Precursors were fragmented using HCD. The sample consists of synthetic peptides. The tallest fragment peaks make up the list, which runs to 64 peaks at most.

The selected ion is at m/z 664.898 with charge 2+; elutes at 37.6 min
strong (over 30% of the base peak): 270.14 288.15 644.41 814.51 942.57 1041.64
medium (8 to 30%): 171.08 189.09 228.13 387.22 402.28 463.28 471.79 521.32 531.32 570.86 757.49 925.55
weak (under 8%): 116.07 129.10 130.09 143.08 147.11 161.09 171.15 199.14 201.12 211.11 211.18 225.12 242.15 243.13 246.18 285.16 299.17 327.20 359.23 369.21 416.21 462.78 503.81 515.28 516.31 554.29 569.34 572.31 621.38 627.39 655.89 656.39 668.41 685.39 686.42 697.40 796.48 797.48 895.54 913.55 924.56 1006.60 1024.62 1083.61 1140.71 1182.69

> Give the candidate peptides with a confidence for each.
STVVQGIIERVK (confident)

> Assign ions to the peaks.
147.11: y1 +K, 246.18: y2 +V, 402.28: y3 +R, 531.32: y4 +E, 644.41: y5 +I, 757.49: y6 +I, 814.51: y7 +G, 942.57: y8 +Q, 471.79: y8^2+, 1041.64: y9 +V, 521.32: y9^2+, 1140.71: y10 +V, 570.86: y10^2+, 621.38: y11^2+ +T, 189.09: b2 +ST, 288.15: b3 +V, 387.22: b4 +V, 515.28: b5 +Q, 572.31: b6 +G, 685.39: b7 +I, 1083.61: b10 +IER, 1182.69: b11 +V, 129.10: y1-H2O, 130.09: y1-NH3, 627.39: y5-NH3, 797.48: y7-NH3, 924.56: y8-H2O, 925.55: y8-NH3, 462.78: y8-H2O^2+, 463.28: y8-NH3^2+, 1024.62: y9-NH3, 171.08: b2-H2O, 270.14: b3-H2O, 369.21: b4-H2O, 554.29: b6-H2O, 161.09: a2, 359.23: a4, 655.89: prec-H2O^2+, 656.39: prec-NH3^2+, 171.15: internal VV-CO, 199.14: internal VV, 201.12: internal TV, 225.12: internal IE-H2O, 228.13: internal VQ, 243.13: internal IE, 285.16: internal VQG, 299.17: internal QGI, 327.20: internal VVQ

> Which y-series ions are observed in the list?
y1, y2, y3, y4, y5, y6, y7, y8, y9, y10 and y11.